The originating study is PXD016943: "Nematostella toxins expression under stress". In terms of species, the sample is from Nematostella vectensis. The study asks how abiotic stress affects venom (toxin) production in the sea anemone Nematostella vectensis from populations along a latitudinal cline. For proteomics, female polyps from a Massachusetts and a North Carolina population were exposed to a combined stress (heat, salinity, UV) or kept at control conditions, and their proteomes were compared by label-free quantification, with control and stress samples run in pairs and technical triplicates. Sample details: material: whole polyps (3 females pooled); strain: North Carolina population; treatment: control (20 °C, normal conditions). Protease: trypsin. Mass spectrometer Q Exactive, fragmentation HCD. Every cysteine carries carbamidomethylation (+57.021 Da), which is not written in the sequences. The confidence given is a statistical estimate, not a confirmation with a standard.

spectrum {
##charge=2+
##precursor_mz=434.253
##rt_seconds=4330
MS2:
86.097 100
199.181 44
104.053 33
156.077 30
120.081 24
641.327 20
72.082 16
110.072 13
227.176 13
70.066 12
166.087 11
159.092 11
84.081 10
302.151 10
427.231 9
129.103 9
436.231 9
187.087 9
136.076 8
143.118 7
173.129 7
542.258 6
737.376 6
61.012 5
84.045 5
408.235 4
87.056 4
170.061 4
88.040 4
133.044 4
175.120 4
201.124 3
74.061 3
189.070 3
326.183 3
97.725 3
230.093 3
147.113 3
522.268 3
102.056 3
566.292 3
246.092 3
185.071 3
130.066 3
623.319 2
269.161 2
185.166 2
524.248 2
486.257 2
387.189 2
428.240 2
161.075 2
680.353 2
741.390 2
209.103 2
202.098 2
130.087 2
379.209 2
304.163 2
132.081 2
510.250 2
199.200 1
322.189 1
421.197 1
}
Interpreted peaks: 156.077: y1; 269.161: y2; 326.183: y3; 427.231: y4; 542.258: y5; 641.327: y6; 227.176: b2; 524.248: y5-18; 623.319: y6-18; 199.181: a2; 387.189: internal DTGL; 72.082: immonium V; 74.061: immonium T; 86.097: immonium L/I; 88.040: immonium D; 110.072: immonium H
Rank 1: LIVDTGLH - high, 99%
Modifications: none
Elemental formula: C39H66N10O12
Calculated monoisotopic mass: 866.4862 Da
Share of listed intensity explained: 52%
Backbone bonds with an ion: 6 of 7
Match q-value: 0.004
Order not fixed by the main ion series: none